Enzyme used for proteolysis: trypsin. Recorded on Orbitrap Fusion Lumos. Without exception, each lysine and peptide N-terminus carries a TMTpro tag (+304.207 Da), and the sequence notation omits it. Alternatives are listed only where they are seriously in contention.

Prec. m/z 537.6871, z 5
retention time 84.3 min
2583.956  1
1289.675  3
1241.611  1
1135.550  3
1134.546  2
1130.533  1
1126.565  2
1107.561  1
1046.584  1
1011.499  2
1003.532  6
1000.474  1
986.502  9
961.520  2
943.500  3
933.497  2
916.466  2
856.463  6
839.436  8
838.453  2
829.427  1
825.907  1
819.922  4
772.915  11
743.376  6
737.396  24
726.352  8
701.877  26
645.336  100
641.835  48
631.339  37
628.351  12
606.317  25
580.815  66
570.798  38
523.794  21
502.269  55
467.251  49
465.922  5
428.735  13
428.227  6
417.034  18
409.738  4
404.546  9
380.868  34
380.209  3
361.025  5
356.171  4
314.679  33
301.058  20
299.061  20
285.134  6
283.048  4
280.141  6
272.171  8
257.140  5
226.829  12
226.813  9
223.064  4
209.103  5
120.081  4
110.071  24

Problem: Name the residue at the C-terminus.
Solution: Arginine, R.

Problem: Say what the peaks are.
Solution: 272.171: y2 +PR, 628.351: y5 +AER, 314.679: y5²⁺, 743.376: y6 +D, 856.463: y7 +L, 428.735: y7²⁺, 1003.532: y8 +F, 502.269: y8²⁺, 570.798: y9²⁺ +H, 380.868: y9³⁺, 606.317: y10²⁺ +A, 404.546: y10³⁺, 641.835: y11²⁺ +A, 428.227: y11³⁺, 465.922: y12³⁺ +L, 819.922: y14²⁺ +NE, 409.738: b4²⁺, 933.497: b5 +D, 467.251: b5²⁺, 1046.584: b6 +I, 523.794: b6²⁺, 580.815: b7²⁺ +N, 1289.675: b8 +E, 645.336: b8²⁺, 701.877: b9²⁺ +L, 737.396: b10²⁺ +A, 772.915: b11²⁺ +A, 726.352: y6-NH3, 838.453: y7-H2O, 839.436: y7-NH3, 986.502: y8-NH3, 916.466: b5-NH3, 209.103: internal AH, 257.140: internal HF-CO, 280.141: internal AAH, 285.134: internal HF, 356.171: internal AHF, 110.071: immonium H, 120.081: immonium F

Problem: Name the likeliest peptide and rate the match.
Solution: DRLEDINELAAHFLDAERPR
Confidence: 0.99
Runners-up: nothing close

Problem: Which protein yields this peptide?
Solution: Transcriptional regulator (dctD, Q6MJ90), residues 312 to 331.

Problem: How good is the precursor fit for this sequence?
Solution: From the calculated m/z, 537.6873, an error of -0.4 ppm follows.

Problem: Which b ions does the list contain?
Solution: b4, b5, b6, b7, b8, b9, b10 and b11.